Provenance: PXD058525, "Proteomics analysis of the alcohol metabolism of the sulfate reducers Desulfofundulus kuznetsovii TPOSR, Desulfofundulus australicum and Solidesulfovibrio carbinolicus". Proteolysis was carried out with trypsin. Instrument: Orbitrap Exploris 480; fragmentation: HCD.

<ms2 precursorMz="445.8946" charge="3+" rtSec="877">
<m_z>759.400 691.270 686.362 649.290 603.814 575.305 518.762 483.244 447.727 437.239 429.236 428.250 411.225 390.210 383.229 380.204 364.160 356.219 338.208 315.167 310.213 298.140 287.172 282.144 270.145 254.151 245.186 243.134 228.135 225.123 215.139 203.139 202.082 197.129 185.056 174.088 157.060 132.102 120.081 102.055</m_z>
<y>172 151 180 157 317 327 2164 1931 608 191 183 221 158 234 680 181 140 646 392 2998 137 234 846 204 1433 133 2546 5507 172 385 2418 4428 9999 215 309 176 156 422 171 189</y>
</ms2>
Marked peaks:
mz,ion
390.210,y6^2
447.727,y7^2 +D
483.244,y8^2 +A
518.762,y9^2 +A
575.305,y10^2 +L
603.814,y11^2 +G
282.144,b3-18
102.055,a1
Likeliest peptide: EGLAADRDYLGR
Confidence in the match: fairly confident, 90%
Modified residues: none; Calculated mass: 1334.6579 Da; Matched intensity: 14%; Residues the ladder does not order: R7-R12